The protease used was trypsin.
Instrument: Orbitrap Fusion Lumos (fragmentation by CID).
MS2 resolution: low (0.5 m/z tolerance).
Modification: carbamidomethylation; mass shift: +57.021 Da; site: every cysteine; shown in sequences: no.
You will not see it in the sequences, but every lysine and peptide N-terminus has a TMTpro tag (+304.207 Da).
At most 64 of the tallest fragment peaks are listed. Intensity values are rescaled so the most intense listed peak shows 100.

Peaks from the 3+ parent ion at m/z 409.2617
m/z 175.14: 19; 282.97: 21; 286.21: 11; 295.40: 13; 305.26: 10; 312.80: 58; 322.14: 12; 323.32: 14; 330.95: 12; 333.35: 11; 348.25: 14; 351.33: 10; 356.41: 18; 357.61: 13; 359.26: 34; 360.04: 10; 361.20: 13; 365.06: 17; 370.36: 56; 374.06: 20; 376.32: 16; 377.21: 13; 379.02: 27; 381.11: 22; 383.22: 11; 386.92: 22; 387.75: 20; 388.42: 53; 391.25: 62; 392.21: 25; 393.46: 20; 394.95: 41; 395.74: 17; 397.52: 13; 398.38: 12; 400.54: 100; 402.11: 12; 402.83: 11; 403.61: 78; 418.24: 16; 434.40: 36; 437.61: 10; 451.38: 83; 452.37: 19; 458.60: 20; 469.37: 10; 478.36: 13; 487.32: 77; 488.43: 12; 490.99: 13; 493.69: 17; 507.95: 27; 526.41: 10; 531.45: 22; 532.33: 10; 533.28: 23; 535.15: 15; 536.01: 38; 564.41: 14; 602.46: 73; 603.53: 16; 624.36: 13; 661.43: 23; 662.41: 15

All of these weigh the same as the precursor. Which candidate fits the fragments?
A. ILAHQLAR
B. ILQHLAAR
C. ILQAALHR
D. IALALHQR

Candidate A. Matched fragment ions of the b and y series: 13 for A, 7 for B, 5 for C and 6 for D.

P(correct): 99%
Identified fragments:
- 403.61: p-H2O+++
- 487.32: y4
- 602.46: b3
- 312.80: y5++
- 370.36: b4++
- 434.40: b5++
- 359.26: y3
- 531.45: b2
- 175.14: y1
- 603.53: b3 isotope
- 418.24: b1
- 348.25: y6++
- 490.99: b6++
- 624.36: y5
- 488.43: y4 isotope
- 532.33: b2 isotope
- 526.41: b7++